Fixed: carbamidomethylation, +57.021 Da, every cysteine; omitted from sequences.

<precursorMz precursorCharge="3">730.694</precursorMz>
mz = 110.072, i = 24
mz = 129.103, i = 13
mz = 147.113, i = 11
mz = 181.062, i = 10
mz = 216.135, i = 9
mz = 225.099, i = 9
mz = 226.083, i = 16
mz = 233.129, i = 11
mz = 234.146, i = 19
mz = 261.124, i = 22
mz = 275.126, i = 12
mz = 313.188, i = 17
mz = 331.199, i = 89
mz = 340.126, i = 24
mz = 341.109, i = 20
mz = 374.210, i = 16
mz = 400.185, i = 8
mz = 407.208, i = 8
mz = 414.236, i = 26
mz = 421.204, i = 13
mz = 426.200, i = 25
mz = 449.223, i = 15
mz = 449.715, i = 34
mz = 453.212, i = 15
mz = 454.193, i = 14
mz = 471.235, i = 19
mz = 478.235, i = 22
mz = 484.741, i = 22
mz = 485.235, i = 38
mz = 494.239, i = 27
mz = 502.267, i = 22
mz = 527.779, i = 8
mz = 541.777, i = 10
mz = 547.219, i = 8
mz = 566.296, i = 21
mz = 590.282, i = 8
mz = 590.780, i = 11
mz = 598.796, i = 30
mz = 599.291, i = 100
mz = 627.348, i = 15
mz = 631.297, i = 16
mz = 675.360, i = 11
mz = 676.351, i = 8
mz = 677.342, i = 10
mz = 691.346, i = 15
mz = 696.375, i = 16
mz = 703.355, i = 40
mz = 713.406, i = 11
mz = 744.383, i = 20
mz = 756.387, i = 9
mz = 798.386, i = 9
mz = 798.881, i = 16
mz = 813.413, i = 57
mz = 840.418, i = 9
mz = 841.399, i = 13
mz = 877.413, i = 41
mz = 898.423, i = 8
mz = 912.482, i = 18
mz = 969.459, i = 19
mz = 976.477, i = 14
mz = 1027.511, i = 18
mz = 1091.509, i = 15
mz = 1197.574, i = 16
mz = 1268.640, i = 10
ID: QNDILHHGALDVGENVM(ox)PSK
Confidence: 90%
Bonds covered: 8 of 19
Source protein: Alpha-1,3-mannosyl-glycoprotein 4-beta-N-acetylglucosaminyltransferase C (MGAT4C, Q9UBM8)
Protein's organism: Homo sapiens
Neutral mass: 2189.060 Da
What each peak is:
mz = 110.072, i = 24, label = imm. H
mz = 129.103, i = 13, label = y1-H2O
mz = 147.113, i = 11, label = y1
mz = 181.062, i = 10, label = ?
mz = 216.135, i = 9, label = y2-H2O
mz = 225.099, i = 9, label = b2-H2O
mz = 226.083, i = 16, label = b2-NH3
mz = 233.129, i = 11, label = ?
mz = 234.146, i = 19, label = y2
mz = 261.124, i = 22, label = ?
mz = 275.126, i = 12, label = HH internal
mz = 313.188, i = 17, label = y3-H2O
mz = 331.199, i = 89, label = y3
mz = 340.126, i = 24, label = b3-H2O
mz = 341.109, i = 20, label = b3-NH3
mz = 374.210, i = 16, label = ?
mz = 400.185, i = 8, label = VGEN internal
mz = 407.208, i = 8, label = ?
mz = 414.236, i = 26, label = y4-CH4SO
mz = 421.204, i = 13, label = b7-NH3++
mz = 426.200, i = 25, label = ?
mz = 449.223, i = 15, label = b8-H2O++
mz = 449.715, i = 34, label = b8-NH3++
mz = 453.212, i = 15, label = b4-H2O
mz = 454.193, i = 14, label = b4-NH3
mz = 471.235, i = 19, label = ?
mz = 478.235, i = 22, label = y4
mz = 484.741, i = 22, label = b9-H2O++
mz = 485.235, i = 38, label = b9-NH3++
mz = 494.239, i = 27, label = ?
mz = 502.267, i = 22, label = ?
mz = 527.779, i = 8, label = ?
mz = 541.777, i = 10, label = b10-NH3++
mz = 547.219, i = 8, label = ?
mz = 566.296, i = 21, label = b5-H2O
mz = 590.282, i = 8, label = ?
mz = 590.780, i = 11, label = ?
mz = 598.796, i = 30, label = b11-H2O++
mz = 599.291, i = 100, label = b11-NH3++
mz = 627.348, i = 15, label = y6-CH4SO
mz = 631.297, i = 16, label = ?
mz = 675.360, i = 11, label = ?
mz = 676.351, i = 8, label = ?
mz = 677.342, i = 10, label = ?
mz = 691.346, i = 15, label = y6
mz = 696.375, i = 16, label = ?
mz = 703.355, i = 40, label = b6-H2O
mz = 713.406, i = 11, label = ?
mz = 744.383, i = 20, label = ?
mz = 756.387, i = 9, label = y7-CH4SO
mz = 798.386, i = 9, label = b15-H2O++
mz = 798.881, i = 16, label = b15-NH3++
mz = 813.413, i = 57, label = y8-CH4SO
mz = 840.418, i = 9, label = b7-H2O
mz = 841.399, i = 13, label = b7-NH3
mz = 877.413, i = 41, label = y8
mz = 898.423, i = 8, label = b8-NH3
mz = 912.482, i = 18, label = y9-CH4SO
mz = 969.459, i = 19, label = b9-NH3
mz = 976.477, i = 14, label = y9
mz = 1027.511, i = 18, label = y10-CH4SO
mz = 1091.509, i = 15, label = y10
mz = 1197.574, i = 16, label = b11-NH3
mz = 1268.640, i = 10, label = ?

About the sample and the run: Taxon: Homo sapiens. Digestion was done with trypsin. Fragmentation type: HCD.